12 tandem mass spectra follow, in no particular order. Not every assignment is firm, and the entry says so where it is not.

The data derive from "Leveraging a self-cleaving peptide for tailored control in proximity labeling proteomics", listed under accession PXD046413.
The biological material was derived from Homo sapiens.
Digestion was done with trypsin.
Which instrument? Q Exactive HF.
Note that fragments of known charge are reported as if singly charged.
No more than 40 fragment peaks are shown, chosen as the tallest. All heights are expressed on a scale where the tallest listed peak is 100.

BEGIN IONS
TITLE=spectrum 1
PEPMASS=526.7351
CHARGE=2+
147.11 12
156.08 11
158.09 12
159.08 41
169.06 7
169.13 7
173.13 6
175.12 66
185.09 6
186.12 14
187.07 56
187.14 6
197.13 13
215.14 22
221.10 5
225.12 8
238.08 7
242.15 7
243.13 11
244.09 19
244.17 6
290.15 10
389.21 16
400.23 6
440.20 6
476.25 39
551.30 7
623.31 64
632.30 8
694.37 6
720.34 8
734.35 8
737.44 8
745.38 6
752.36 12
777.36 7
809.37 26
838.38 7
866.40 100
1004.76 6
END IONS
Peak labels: 866.40: y(8); 175.12: y(1); 623.31: y(5); 187.07: b(2); 159.08: a(2); 476.25: y(4); 809.37: y(7); 244.09: b(3); 389.21: y(3); 752.36: y(6); 158.09: y(1)-NH3; 290.15: y(2); 734.35: y(6)-H2O; 169.06: b(2)-H2O
Possible sequences:
* GEGGEFSVDR (confidence 90%)
PTMs: none
Chemical formula: C43H65N13O18
Theoretical neutral mass: 1051.4571 Da
Order not fixed by the main ion series: G1-E2

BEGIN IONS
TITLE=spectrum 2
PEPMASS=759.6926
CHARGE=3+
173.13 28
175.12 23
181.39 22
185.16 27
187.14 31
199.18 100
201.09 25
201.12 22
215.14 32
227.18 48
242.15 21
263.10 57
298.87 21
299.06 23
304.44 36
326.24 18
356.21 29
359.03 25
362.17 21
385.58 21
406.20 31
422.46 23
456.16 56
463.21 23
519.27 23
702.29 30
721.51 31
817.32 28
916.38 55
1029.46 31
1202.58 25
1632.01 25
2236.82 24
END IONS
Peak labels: 199.18: a(2); 456.16: y(3); 916.38: y(7); 227.18: b(2); 406.20: internal-IEY; 1029.46: y(8); 702.29: y(5); 356.21: b(3); 817.32: y(6); 463.21: internal-EYIG; 519.27: b(4); 362.17: internal-VDF
Possible sequences:
* IIEYIGEEEATLVDFVC[+119.0041]SK (confidence 40%)
* another sequence or form (confidence 60%)

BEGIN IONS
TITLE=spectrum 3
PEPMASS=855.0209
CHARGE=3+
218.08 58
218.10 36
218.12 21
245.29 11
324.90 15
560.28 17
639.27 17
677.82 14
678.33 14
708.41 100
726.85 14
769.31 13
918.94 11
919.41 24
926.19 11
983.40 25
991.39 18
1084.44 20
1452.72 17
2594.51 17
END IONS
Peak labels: 983.40: y(8); 919.41: y(8)-CH4SO; 1084.44: y(9); 991.39: b(10); 639.27: y(5)
Possible sequences:
* FSHDGTSSGDSSSGGLTSQESTM(+15.99)ER (confidence 60%)
* another sequence or form (confidence 40%)

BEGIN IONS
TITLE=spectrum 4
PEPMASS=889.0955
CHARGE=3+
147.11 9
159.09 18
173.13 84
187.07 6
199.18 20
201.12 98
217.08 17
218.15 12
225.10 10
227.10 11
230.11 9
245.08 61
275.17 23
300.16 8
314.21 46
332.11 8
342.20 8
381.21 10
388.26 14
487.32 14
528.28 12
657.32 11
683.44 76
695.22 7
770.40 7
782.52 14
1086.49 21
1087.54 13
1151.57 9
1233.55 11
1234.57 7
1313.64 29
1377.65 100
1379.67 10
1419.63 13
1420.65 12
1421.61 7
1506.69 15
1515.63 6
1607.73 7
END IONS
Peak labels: 1377.65: y(12); 201.12: b(2); 173.13: a(2); 683.44: y(7); 245.08: internal-DE; 314.21: b(3); 275.17: y(3); 217.08: internal-ES; 1506.69: y(13); 782.52: y(8); 388.26: y(4); 487.32: y(5); 218.15: y(2); 227.10: internal-EP; 230.11: internal-TQ; 147.11: y(1); 1151.57: y(10); 342.20: internal-LID; 332.11: internal-DES; 695.22: internal-PEC[+119.0041]M[+15.9949]V; 1607.73: y(14)
Possible sequences:
* SILIDESTQATEPEC[+119.0041]M[+15.9949]VPVVLGAK (confidence 40%)
* another sequence or form (confidence 60%)

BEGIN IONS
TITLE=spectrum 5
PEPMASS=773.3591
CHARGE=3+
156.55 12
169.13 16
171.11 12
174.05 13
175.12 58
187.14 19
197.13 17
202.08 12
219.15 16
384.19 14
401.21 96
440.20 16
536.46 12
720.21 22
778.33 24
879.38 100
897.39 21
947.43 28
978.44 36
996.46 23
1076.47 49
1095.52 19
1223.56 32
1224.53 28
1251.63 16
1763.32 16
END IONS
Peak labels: 879.38: b(8)-H2O; 401.21: y(3); 175.12: y(1); 1076.47: y(8); 978.44: b(9)-H2O; 947.43: y(7); 778.33: b(7)-H2O; 996.46: b(9); 897.39: b(8); 1095.52: b(10); 440.20: b(8)-H2O²⁺; 384.19: y(3)-NH3
Possible sequences:
* DVHEDSLTVVFENNW(+3.99)QPER (confidence 35%)
* another sequence or form (confidence 65%)

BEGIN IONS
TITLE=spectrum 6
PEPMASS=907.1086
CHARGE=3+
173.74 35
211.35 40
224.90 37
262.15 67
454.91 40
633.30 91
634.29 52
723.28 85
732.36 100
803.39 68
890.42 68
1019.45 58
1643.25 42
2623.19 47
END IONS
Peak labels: none
Possible sequences: no confident match

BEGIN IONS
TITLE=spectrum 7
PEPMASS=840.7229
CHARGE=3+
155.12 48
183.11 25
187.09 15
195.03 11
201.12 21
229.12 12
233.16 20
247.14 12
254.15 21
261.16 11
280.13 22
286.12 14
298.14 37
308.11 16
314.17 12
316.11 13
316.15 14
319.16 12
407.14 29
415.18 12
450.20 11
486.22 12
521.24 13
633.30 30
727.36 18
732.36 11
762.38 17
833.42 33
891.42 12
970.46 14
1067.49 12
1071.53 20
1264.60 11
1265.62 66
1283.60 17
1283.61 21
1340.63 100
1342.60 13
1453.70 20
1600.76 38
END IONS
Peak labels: 1340.63: y(13); 1600.76: y(15); 833.42: y(8); 633.30: y(12)-H2O²⁺; 407.14: b(3); 1453.70: y(14); 1071.53: y(10); 233.16: internal-FI-CO; 727.36: y(14)²⁺; 1283.60: y(12); 762.38: y(7); 308.11: a(2); 970.46: y(9); 316.15: y(6)-H2O²⁺; 521.24: y(5); 316.11: internal-AED; 319.16: y(3); 415.18: internal-AEDV; 314.17: internal-DVV; 247.14: internal-VF; 261.16: internal-FI; 450.20: y(4); 195.03: a(1)
Possible sequences:
* C[+119.0041]LAAEDVVFIGPDTHAIQAMGDK (confidence 40%)
* another sequence or form (confidence 60%)

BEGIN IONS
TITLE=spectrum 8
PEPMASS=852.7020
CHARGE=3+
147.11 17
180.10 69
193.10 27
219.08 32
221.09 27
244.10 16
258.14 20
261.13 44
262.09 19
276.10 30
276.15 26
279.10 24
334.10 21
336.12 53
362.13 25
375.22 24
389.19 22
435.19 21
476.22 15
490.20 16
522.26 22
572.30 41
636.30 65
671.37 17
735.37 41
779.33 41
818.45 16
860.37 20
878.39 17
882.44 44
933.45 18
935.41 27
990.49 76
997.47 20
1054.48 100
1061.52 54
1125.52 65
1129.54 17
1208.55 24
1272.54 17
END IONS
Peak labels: 1054.48: y(9); 990.49: y(9)-CH4SO; 636.30: y(5); 1125.52: y(10); 1061.52: y(10)-CH4SO; 336.12: internal-GYD; 882.44: y(7); 735.37: y(6); 572.30: y(5)-CH4SO; 276.15: y(2); 375.22: y(3); 522.26: y(4); 435.19: internal-VGYD; 997.47: y(8); 258.14: y(2)-H2O; 147.11: y(1); 671.37: y(6)-CH4SO; 490.20: internal-NM(+15.99)VE; 476.22: internal-DFVN
Possible sequences:
* IMQSSSEVGYDAM(+31.99)AGDFVNM(+15.99)VEK (confidence 40%)
* another sequence or form (confidence 60%)

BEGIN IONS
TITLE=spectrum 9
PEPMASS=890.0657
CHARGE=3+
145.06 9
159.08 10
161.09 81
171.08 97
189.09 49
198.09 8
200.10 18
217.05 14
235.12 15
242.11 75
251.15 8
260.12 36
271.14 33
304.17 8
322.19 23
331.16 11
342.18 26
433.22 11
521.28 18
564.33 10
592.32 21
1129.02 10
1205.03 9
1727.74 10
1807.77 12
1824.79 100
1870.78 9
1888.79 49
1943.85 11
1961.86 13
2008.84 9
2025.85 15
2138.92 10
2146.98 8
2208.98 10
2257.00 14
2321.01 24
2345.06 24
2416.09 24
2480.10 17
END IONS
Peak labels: 171.08: b(2)-H2O; 161.09: a(2); 242.11: b(3)-H2O; 1888.79: y(16); 189.09: b(2); 260.12: b(3); 271.14: internal-AAQ; 342.18: internal-AAQA; 2345.06: b(22)-H2O; 2321.01: y(20)-NH3; 322.19: internal-AIH; 200.10: internal-AQ; 2480.10: y(22); 2025.85: y(17); 235.12: internal-HP; 331.16: b(4); 159.08: internal-SA; 2138.92: y(18); 1870.78: y(16)-H2O; 1205.03: y(21)²⁺; 2008.84: y(17)-NH3; 251.15: internal-IH
Possible sequences:
* TSAAQAIHPGC[+71.0371]GFLSENMEFAELC[+71.0371] (confidence 70%)
* another sequence or form (confidence 30%)

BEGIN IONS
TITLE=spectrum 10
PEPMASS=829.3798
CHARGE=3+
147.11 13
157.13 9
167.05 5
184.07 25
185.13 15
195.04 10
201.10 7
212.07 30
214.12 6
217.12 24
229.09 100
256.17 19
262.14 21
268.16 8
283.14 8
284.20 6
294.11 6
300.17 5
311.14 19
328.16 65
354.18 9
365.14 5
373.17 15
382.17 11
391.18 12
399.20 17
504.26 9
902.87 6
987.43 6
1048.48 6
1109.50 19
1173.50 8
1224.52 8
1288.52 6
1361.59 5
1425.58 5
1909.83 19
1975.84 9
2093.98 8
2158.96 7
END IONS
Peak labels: 229.09: b(2); 328.16: b(3); 212.07: b(2)-NH3; 262.14: y(2); 311.14: b(3)-NH3; 256.17: internal-AIA; 399.20: b(4); 373.17: y(3)-H2O; 185.13: internal-AI; 147.11: y(1); 391.18: y(3); 382.17: b(4)-NH3; 504.26: y(4); 157.13: internal-AI-CO; 2093.98: y(19)-CH4SO; 1173.50: y(10); 201.10: a(2); 1288.52: y(11); 214.12: internal-NV; 987.43: y(17)²⁺; 284.20: internal-VAI; 1425.58: y(12); 300.17: a(3); 1361.59: y(12)-CH4SO
Possible sequences:
* NNVAIAVTYNHDGSYSM(+15.99)QIEDK via the M+1 peak (confidence 75%)
* NNVAIAVTYN(+0.98)HDGSYSM(+15.99)QIEDK (confidence 15%)
A deamidated peptide is hard to tell from a heavier isotope of the unmodified one.

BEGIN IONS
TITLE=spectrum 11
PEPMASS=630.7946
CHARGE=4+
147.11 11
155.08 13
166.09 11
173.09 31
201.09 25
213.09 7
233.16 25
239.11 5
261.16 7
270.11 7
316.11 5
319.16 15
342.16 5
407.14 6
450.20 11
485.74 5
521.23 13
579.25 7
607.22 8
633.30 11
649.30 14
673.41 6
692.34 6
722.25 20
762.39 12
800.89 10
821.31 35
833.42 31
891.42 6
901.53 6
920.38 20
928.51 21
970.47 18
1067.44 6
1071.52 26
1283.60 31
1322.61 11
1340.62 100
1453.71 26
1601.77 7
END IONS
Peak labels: 1340.62: y(13); 821.31: b(7); 173.09: internal-AE-CO; 833.42: y(8); 1283.60: y(12); 1453.71: y(14); 1071.52: y(10); 233.16: internal-FI-CO; 201.09: internal-AE; 722.25: b(6); 920.38: b(8); 970.47: y(9); 319.16: y(3); 649.30: y(6); 521.23: y(5); 155.08: internal-GP; 762.39: y(7); 633.30: y(12)-H2O²⁺; 450.20: y(4); 1322.61: y(13)-H2O; 147.11: y(1); 800.89: y(15)²⁺; 607.22: b(5); 261.16: internal-FI; 213.09: internal-PD; 270.11: internal-GPD; 407.14: b(3); 1067.44: b(9); 485.74: y(9)²⁺; 239.11: internal-TH; 316.11: internal-AED
Possible sequences:
* C[+119.0041]LAAEDVVFIGPDTHAIQAMGDK (confidence 40%)
* another sequence or form (confidence 60%)

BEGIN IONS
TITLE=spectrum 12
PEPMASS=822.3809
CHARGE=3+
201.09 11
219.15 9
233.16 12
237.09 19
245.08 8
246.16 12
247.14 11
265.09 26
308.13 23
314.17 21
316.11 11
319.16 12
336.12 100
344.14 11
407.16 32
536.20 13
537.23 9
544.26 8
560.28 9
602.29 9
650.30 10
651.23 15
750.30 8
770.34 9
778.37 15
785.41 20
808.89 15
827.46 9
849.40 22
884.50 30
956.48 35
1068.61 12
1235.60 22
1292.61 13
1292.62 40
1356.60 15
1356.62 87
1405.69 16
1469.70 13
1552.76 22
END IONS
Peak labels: 336.12: b(3); 1356.62: y(13); 1292.62: y(13)-CH4SO; 956.48: y(18)-H2O²⁺; 407.16: b(4); 265.09: b(2); 308.13: a(3); 849.40: y(8); 1552.76: y(15)-CH4SO; 1235.60: y(12)-CH4SO; 314.17: internal-DVV; 785.41: y(8)-CH4SO; 237.09: a(2); 1405.69: y(14)-CH4SO; 808.89: y(15)²⁺; 778.37: y(7); 651.23: b(6); 1469.70: y(14); 536.20: b(5); 319.16: y(3); 344.14: internal-EDV; 316.11: internal-AED; 247.14: internal-VF; 201.09: internal-AE; 650.30: y(12)²⁺; 537.23: y(5); 219.15: internal-VF-CO; 544.26: y(10)²⁺; 750.30: b(7); 245.08: internal-ED
Possible sequences:
* C[+47.9847]LAAEDVVFIGPDTHAIQAM[+15.9949]GDK (confidence 40%)
* another sequence or form (confidence 60%)